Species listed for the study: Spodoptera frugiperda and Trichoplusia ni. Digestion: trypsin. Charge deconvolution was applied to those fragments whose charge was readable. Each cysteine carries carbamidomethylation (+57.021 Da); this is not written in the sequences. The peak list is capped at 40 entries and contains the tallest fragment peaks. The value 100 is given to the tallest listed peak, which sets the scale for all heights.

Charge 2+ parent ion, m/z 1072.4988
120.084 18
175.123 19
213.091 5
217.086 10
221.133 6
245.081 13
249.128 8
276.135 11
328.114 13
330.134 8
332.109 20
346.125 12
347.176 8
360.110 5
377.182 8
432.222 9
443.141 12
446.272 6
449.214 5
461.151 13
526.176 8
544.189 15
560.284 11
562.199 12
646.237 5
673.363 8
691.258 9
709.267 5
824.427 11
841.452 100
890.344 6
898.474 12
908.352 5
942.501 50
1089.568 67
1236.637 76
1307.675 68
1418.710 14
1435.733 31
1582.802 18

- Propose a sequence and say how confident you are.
  TDDETFQAFFTPALQQER (high)

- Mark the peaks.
  y7 at 841.452, y10 at 1236.637, y11 at 1307.675, y9 at 1089.568, y8 at 942.501, y12 at 1435.733, b3 at 332.109, y13 at 1582.802, b5-18 at 544.189, y12-17 at 1418.710, int. DE at 245.081, int. DET-18 at 328.114, b4 at 461.151, b5 at 562.199, b4-18 at 443.141, int. DET at 346.125, y7-17 at 824.427, y4 at 560.284, int. FQ at 276.135, int. DE-28 at 217.086, y3 at 432.222, b6-18 at 691.258, int. FQA at 347.176, y5 at 673.363, int. TF at 249.128, int. TFQ at 377.182, int. TF-28 at 221.133, b6 at 709.267, int. DDE at 360.110

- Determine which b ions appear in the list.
  b3, b4, b5 and b6.

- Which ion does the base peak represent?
  m/z 841.452 is labelled y7, which refers to the last 7 residues (PALQQER), charge 1+.

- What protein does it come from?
  LOW QUALITY PROTEIN: supervillin (LOC118272387, A0A9R0ETN1, Spodoptera frugiperda), residues 2125 to 2142; number of other genes with the same peptide: 1.

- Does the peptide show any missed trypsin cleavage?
  No, none.